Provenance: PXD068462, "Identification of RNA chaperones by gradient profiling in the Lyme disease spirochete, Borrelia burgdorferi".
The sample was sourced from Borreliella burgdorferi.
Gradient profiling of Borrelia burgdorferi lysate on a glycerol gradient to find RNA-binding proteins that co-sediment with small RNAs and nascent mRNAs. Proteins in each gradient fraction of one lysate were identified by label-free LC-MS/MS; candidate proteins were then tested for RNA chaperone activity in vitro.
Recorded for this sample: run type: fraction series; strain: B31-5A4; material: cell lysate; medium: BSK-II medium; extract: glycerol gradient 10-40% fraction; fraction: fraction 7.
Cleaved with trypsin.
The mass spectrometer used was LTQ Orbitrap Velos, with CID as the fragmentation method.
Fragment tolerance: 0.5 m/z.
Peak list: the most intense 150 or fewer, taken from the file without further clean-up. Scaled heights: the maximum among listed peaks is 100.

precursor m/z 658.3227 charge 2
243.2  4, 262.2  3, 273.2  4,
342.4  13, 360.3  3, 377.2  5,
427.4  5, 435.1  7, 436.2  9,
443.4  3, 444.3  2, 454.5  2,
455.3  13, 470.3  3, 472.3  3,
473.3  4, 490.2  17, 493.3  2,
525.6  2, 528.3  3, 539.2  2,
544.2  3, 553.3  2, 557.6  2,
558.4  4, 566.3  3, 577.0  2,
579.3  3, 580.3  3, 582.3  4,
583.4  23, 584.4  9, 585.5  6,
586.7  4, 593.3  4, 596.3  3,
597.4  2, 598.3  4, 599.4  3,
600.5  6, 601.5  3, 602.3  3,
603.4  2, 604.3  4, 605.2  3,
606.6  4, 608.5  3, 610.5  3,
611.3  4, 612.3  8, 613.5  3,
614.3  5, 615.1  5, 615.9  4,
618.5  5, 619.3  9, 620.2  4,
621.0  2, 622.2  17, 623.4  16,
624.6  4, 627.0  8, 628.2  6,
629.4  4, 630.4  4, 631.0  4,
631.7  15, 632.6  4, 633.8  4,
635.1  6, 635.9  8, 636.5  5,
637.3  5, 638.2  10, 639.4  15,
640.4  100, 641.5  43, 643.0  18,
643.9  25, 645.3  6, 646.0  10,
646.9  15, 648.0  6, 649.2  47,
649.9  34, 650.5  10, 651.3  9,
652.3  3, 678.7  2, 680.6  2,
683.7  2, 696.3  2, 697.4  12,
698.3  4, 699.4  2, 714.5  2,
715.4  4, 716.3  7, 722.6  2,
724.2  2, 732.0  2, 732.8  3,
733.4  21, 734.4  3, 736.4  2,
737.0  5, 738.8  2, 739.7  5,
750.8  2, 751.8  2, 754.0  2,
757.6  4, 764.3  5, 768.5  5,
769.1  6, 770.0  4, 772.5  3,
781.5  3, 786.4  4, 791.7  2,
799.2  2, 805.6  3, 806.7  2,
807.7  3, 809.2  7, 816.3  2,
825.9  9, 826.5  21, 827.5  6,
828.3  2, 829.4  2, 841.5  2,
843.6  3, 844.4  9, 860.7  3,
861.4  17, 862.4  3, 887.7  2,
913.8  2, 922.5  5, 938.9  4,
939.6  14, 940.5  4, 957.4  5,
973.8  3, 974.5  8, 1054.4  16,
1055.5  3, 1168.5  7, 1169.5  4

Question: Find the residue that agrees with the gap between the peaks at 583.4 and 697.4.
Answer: Measured gap 114.0 versus residue mass 114.0: a match to asparagine (N).

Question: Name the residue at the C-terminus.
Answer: E = glutamate.

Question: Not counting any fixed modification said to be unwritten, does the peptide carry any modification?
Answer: Negative.

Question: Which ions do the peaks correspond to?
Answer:
262.2 → y2 +NE
377.2 → y3 +D
490.2 → y4 +L
619.3 → y5 +E
733.4 → y6 +N
861.4 → y7 +Q
974.5 → y8 +I
243.2 → b2 +IE
342.4 → b3 +V
455.3 → b4 +I
583.4 → b5 +Q
697.4 → b6 +N
826.5 → b7 +E
939.6 → b8 +L
1168.5 → b10 +DN
473.3 → y4-NH3
716.3 → y6-NH3
844.4 → y7-NH3
566.3 → b5-NH3
922.5 → b8-NH3
649.2 → precursor-H2O²⁺
584.4 → b5 isotope
620.2 → y5 isotope
698.3 → b6 isotope
734.4 → y6 isotope
827.5 → b7 isotope
862.4 → y7 isotope
940.5 → b8 isotope
1169.5 → b10 isotope

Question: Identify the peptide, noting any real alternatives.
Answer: IEVIQNELDNE [99%]